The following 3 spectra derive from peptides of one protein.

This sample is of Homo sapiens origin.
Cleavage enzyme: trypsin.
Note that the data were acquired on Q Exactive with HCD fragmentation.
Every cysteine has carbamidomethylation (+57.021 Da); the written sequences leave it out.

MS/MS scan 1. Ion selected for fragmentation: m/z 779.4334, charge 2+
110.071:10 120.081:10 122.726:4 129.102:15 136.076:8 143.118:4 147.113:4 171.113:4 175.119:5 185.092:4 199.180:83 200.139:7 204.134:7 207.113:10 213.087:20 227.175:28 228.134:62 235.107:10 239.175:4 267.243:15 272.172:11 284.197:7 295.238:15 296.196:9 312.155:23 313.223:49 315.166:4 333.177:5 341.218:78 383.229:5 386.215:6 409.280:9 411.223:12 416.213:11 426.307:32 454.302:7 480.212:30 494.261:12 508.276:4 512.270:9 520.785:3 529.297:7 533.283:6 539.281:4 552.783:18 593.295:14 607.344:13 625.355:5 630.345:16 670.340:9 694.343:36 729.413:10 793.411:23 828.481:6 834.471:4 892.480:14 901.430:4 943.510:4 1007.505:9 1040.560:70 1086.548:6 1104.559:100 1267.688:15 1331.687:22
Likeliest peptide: LIGGLPDVVTIM[Oxidation]EGK
Reliability: high, 99%
Peak identities:
110.071 10 ?
120.081 10 ?
122.726 4 ?
129.102 15 y1-18
136.076 8 ?
143.118 4 internal-IG-28
147.113 4 y1
171.113 4 internal-IG
175.119 5 ?
185.092 4 internal-PD-28
199.180 83 a2
200.139 7 ?
204.134 7 y2
207.113 10 ?
213.087 20 internal-PD
227.175 28 b2
228.134 62 internal-IGG
235.107 10 ?
239.175 4 ?
267.243 15 ?
272.172 11 ?
284.197 7 b3
295.238 15 ?
296.196 9 ?
312.155 23 internal-PDV
313.223 49 a4
315.166 4 y3-18
333.177 5 y3
341.218 78 b4
383.229 5 ?
386.215 6 ?
409.280 9 ?
411.223 12 internal-PDVV
416.213 11 y4-64
426.307 32 a5
454.302 7 b5
480.212 30 y4
494.261 12 ?
508.276 4 ?
512.270 9 internal-PDVVT
520.785 3 y10-64^2
529.297 7 y5-64
533.283 6 ?
539.281 4 ?
552.783 18 y10^2
593.295 14 y5
607.344 13 ?
625.355 5 internal-PDVVTI
630.345 16 y6-64
670.340 9 ?
694.343 36 y6
729.413 10 y7-64
793.411 23 y7
828.481 6 y8-64
834.471 4 ?
892.480 14 y8
901.430 4 ?
943.510 4 y9-64
1007.505 9 y9
1040.560 70 y10-64
1086.548 6 y10-18
1104.559 100 y10
1267.688 15 y13-64
1331.687 22 y13

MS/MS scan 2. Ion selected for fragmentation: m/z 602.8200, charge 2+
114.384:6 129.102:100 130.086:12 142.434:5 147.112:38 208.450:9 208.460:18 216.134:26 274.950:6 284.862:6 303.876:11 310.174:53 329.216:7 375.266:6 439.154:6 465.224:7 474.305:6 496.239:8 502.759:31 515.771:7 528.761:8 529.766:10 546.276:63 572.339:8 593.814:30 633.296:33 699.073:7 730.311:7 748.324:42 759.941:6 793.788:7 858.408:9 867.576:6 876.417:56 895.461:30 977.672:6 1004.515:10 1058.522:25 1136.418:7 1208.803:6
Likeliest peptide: LSKKDHGEYK
Reliability: high, 99%
Peak identities:
114.384 6 ?
129.102 100 y1-18
130.086 12 y1-17
142.434 5 ?
147.112 38 y1
208.450 9 ?
208.460 18 ?
216.134 26 internal-SK
274.950 6 ?
284.862 6 ?
303.876 11 ?
310.174 53 y2
329.216 7 b3
375.266 6 ?
439.154 6 internal-DHGE
465.224 7 ?
474.305 6 ?
496.239 8 y4
502.759 31 y8^2
515.771 7 ?
528.761 8 ?
529.766 10 b9^2
546.276 63 y9^2
572.339 8 b5
593.814 30 parent-18^2
633.296 33 y5
699.073 7 ?
730.311 7 y6-18
748.324 42 y6
759.941 6 ?
793.788 7 ?
858.408 9 y7-18
867.576 6 ?
876.417 56 y7
895.461 30 b8
977.672 6 ?
1004.515 10 y8
1058.522 25 b9
1136.418 7 ?
1208.803 6 ?

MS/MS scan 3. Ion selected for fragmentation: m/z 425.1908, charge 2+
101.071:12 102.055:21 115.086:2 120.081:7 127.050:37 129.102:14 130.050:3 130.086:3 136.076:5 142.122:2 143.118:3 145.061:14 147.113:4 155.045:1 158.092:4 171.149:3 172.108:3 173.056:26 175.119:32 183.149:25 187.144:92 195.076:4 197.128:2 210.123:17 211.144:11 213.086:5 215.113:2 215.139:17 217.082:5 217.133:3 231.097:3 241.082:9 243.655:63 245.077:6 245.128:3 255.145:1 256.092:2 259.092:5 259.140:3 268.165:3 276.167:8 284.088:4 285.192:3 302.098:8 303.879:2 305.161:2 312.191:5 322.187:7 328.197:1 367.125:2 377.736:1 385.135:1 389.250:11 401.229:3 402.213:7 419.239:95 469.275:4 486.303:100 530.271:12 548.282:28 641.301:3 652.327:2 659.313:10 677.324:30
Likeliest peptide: GDEEPFR
Reliability: high, 99%
Peak identities:
101.071 12 ?
102.055 21 E immonium
115.086 2 ?
120.081 7 F immonium
127.050 37 ?
129.102 14 ?
130.050 3 ?
130.086 3 ?
136.076 5 ?
142.122 2 ?
143.118 3 ?
145.061 14 a2
147.113 4 ?
155.045 1 b2-18
158.092 4 y1-17
171.149 3 ?
172.108 3 ?
173.056 26 b2
175.119 32 y1
183.149 25 ?
187.144 92 ?
195.076 4 ?
197.128 2 ?
210.123 17 ?
211.144 11 ?
213.086 5 ?
215.113 2 ?
215.139 17 ?
217.082 5 ?
217.133 3 ?
231.097 3 ?
241.082 9 ?
243.655 63 ?
245.077 6 ?
245.128 3 ?
255.145 1 ?
256.092 2 ?
259.092 5 ?
259.140 3 ?
268.165 3 ?
276.167 8 ?
284.088 4 b3-18
285.192 3 ?
302.098 8 b3
303.879 2 ?
305.161 2 y2-17
312.191 5 ?
322.187 7 y2
328.197 1 ?
367.125 2 ?
377.736 1 ?
385.135 1 ?
389.250 11 ?
401.229 3 y3-18
402.213 7 y3-17
419.239 95 y3
469.275 4 ?
486.303 100 ?
530.271 12 y4-18
548.282 28 y4
641.301 3 ?
652.327 2 ?
659.313 10 y5-18
677.324 30 y5

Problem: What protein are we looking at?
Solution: Myomesin-2 (MYOM2, P54296).

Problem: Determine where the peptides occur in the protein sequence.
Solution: GDEEPFR (251-257), LSKKDHGEYK (1190-1199), LIGGLPDVVTIMEGK (1346-1360).

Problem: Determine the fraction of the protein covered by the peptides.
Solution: They account for 32 of the protein's 1465 residues (2%).